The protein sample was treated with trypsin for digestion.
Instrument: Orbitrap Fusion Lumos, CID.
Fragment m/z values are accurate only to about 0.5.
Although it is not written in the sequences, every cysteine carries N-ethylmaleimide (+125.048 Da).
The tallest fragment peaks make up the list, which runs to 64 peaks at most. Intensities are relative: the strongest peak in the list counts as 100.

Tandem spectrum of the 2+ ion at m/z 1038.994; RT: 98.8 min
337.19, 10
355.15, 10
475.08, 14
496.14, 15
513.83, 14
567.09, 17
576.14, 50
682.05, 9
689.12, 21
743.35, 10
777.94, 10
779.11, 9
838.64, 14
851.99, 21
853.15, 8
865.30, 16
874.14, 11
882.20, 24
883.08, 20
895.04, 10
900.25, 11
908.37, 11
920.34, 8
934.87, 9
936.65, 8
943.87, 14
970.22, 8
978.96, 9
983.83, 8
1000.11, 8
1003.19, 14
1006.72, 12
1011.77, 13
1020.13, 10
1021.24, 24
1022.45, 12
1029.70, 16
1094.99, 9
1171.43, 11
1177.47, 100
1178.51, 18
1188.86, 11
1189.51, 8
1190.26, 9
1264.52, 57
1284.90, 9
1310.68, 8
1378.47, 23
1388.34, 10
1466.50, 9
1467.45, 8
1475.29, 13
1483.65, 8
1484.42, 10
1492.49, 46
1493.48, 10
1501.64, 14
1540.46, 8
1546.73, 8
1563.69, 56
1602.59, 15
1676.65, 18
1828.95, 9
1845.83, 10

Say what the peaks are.
1177.47 is y(9)+; 1264.52 is y(10)+; 1563.69 is y(13)+; 576.14 is y(5)+; 1492.49 is y(12)+; 882.20 is b(9)-H2O+; 1378.47 is y(11)+; 689.12 is y(6)+; 1178.51 is y(9)+ M+1; 1676.65 is y(14)+; 567.09 is b(6)-H2O+; 1029.70 is precursor-H2O++; 1602.59 is b(14)+; 496.14 is b(5)-H2O+; 1501.64 is b(13)+; 475.08 is y(4)+; 900.25 is b(9)+; 1493.48 is y(12)+ M+1; 1845.83 is b(16)+; 1388.34 is b(12)+; 1484.42 is b(13)-NH3+; 682.05 is b(7)-NH3+; 1483.65 is b(13)-H2O+; 936.65 is y(16)-H2O++

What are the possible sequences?
EGTILANNSPCYITGWGR (very high, 99%)

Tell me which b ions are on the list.
b9, b12, b13, b14 and b16.

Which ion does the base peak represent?
The m/z 1177.47 peak is y(9)+, meaning the last 9 residues (PCYITGWGR), charge 1+.

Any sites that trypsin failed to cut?
The peptide contains none.

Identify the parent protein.
Chymotrypsin-like elastase family member 1 (Cela1, Q91X79), residues 143 to 160.